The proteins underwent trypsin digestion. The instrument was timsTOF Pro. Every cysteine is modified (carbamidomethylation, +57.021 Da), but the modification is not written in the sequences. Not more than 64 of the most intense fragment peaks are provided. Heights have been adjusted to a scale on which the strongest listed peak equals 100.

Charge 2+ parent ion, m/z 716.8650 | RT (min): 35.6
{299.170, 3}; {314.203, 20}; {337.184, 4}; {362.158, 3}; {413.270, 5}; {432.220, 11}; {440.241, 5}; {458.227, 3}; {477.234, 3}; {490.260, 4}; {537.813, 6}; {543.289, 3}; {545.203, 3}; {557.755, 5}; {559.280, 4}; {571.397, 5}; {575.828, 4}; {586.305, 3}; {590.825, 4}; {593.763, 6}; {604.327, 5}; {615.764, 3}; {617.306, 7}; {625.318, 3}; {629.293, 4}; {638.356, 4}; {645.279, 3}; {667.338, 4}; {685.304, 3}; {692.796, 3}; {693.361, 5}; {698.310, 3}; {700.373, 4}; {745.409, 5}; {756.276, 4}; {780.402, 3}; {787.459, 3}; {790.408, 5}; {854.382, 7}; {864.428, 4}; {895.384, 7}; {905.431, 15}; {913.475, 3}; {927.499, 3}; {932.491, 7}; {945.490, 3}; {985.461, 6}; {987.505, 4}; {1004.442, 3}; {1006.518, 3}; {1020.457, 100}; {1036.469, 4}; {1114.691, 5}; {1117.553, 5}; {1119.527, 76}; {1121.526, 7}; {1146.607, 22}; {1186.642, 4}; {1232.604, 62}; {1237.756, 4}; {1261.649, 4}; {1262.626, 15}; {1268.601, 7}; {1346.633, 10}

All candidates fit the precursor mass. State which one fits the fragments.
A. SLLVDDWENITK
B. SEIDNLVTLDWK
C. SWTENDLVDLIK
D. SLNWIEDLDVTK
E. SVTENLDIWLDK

Best fit: A
Matched ions (b and y): 8 for A, 0 for B, 0 for C, 2 for D and 0 for E.

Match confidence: 99%
Assigned peaks: 1020.457: y8 | 1119.527: y9 | 1232.604: y10 | 314.203: b3 | 905.431: y7 | 1268.601: b11-H2O | 604.327: y5 | 790.408: y6 | 413.270: b4 | 625.318: b6-H2O